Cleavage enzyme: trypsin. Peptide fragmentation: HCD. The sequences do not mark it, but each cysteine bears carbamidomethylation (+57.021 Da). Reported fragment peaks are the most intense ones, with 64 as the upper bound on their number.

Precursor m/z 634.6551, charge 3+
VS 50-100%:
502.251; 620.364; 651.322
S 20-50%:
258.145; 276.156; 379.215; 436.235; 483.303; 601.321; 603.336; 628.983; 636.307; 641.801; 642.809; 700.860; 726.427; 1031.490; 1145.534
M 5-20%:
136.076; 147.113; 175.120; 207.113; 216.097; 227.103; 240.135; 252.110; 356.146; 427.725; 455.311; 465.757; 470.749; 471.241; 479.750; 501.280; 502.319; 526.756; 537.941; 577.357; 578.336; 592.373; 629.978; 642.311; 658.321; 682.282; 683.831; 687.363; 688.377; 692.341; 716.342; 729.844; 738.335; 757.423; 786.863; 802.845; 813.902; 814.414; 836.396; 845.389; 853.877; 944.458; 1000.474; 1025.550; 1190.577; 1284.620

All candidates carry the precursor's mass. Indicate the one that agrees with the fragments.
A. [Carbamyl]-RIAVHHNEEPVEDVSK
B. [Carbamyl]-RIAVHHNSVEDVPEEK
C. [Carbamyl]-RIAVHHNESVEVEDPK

Selected: B, [Carbamyl]-RIAVHHNSVEDVPEEK. Ion types: b and y; matched: 9 for A, 19 for B and 11 for C.

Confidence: 99%
Ion assignments: y1 147.11, PE internal 227.10, HN internal 252.11, y2-H2O 258.15, y2 276.16, PEE internal 356.15, b6^2+ 379.22, b7-NH3^2+ 427.73, b7^2+ 436.24, a4 455.31, b8-H2O^2+ 470.75, b8-NH3^2+ 471.24, b8^2+ 479.75, b4 483.30, y4 502.25, y5 601.32, b5-NH3 603.34, b5 620.36, precursor-NH3^3+ 628.98, y11^2+ 641.80, b11-H2O^2+ 642.31, b11-NH3^2+ 642.81, b11^2+ 651.32, b12-NH3^2+ 692.34, b12^2+ 700.86, y6 716.34, b6 757.42, y14-NH3^2+ 786.86, b14^2+ 813.90, y7 845.39, y8 944.46, y9 1031.49, y10 1145.53, b11-NH3 1284.62